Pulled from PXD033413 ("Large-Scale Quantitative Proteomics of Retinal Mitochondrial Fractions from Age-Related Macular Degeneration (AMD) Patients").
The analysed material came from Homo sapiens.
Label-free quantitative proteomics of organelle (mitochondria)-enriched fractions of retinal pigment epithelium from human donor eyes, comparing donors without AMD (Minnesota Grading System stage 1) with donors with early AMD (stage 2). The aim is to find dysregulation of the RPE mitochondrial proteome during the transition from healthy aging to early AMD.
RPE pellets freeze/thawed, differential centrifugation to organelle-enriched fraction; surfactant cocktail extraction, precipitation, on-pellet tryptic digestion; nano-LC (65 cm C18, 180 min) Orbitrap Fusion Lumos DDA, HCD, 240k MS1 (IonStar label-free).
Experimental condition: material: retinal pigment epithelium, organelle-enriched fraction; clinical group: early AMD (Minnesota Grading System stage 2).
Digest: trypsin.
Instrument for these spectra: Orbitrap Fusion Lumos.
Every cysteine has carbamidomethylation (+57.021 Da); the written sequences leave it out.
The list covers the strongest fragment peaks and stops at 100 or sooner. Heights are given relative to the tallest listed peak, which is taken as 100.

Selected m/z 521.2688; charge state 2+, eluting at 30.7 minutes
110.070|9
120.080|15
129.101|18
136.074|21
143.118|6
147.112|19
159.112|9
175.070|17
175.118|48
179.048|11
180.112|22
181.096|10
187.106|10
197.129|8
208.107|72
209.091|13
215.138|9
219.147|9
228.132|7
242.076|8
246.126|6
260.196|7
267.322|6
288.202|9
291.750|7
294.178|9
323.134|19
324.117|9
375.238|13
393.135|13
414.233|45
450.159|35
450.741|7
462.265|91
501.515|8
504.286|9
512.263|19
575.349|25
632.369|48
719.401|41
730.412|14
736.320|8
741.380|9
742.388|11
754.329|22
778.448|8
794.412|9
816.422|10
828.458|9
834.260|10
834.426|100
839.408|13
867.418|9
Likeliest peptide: QPD[-18.0106]SGISSIR 45%
Neutral mass: 1040.523 Da
Fragment ions: 175.070 -> SS internal, 175.118 -> y1, 208.107 -> b2-H2O, 209.091 -> b2-NH3, 242.076 -> D[-18.0106]SG internal, 288.202 -> y2, 323.134 -> b3, 375.238 -> y3, 393.135 -> b4-NH3, 450.159 -> b5-NH3, 462.265 -> y4, 512.263 -> precursor-H2O++, 575.349 -> y5, 632.369 -> y6, 719.401 -> y7, 736.320 -> b8-H2O, 754.329 -> b8, 816.422 -> y8, 867.418 -> b9